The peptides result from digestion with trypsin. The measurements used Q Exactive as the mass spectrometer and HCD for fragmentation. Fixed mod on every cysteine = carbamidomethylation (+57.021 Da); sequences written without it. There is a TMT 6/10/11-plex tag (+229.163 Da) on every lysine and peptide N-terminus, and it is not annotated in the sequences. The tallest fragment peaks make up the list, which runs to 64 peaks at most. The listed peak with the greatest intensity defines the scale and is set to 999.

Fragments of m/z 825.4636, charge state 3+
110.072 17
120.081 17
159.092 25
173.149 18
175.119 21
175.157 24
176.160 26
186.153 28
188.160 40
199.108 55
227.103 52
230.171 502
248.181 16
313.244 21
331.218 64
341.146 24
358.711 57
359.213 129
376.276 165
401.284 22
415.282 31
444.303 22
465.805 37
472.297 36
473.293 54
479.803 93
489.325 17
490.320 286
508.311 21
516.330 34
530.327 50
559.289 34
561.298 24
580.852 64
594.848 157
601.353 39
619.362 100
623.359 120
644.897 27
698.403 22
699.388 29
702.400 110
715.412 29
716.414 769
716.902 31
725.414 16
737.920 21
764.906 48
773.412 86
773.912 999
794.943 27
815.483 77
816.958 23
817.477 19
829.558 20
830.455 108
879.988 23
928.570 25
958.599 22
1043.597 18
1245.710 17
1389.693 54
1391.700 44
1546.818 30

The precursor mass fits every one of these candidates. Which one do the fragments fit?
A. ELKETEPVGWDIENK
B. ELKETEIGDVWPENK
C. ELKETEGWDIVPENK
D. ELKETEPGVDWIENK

C; ELKETEGWDIVPENK. Per candidate, the matched b and y ions number 11 for A, 14 for B, 22 for C and 11 for D.

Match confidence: almost certain, 99%
Peak annotations: 773.912 is b9(2+), 716.414 is y4, 230.171 is intact tag, 490.320 is y2, 376.276 is y1, 594.848 is b6(2+), 359.213 is b1, 623.359 is b7(2+), 830.455 is b10(2+), 619.362 is y3, 479.803 is b4(2+), 815.483 is y5, 331.218 is a1, 358.711 is y4(2+), 199.108 is PE-CO internal, 473.293 is y2-NH3, 227.103 is PE internal, 530.327 is b5(2+), 764.906 is b9-H2O(2+), 601.353 is y3-H2O, 472.297 is b2, 415.282 is b3(2+), 1546.818 is b9, 699.388 is y4-NH3, 159.092 is immonium W, 928.570 is y6, 341.146 is PEN internal, 879.988 is b11(2+), 444.303 is a2, 698.403 is y4-H2O, 958.599 is b4, 829.558 is b3, 1043.597 is y7, 1245.710 is b7